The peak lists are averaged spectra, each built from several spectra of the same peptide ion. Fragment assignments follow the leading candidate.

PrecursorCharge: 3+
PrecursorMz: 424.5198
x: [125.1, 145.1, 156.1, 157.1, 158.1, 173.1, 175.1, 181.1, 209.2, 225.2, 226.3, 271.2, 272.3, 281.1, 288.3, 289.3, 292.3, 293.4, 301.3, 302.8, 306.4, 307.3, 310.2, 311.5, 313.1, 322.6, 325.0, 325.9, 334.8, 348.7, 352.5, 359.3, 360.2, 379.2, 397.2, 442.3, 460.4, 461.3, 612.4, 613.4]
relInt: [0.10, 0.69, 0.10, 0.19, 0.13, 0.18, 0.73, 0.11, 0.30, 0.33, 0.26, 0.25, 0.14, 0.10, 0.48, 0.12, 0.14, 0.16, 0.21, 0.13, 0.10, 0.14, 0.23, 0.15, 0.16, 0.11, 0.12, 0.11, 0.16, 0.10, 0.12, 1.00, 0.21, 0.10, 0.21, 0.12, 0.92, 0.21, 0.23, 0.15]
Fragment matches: {"a2": 145.1, "y1-H2O": 157.1, "b2": 173.1, "y1": 175.1, "y2-NH3": 271.2, "y2": 288.3, "b6-H3PO4(2+)": 307.3, "b3": 310.2, "y3": 359.3, "y3 iso1": 360.2, "b4-H2O": 379.2, "b4": 397.2, "y4-H2O": 442.3, "y4": 460.4, "y4 iso1": 461.3}
Proposed peptide: TAHSM(ox)S(ph)TTALR (60%); else TAHS(ph)M(ox)STTALR (30%); else TAHSM(ox)ST(ph)TALR (5%)

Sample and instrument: Sampled organism(s): Zea mays. Frag. method: HCD. Fragment masses are of low resolution, good to about 0.5 m/z.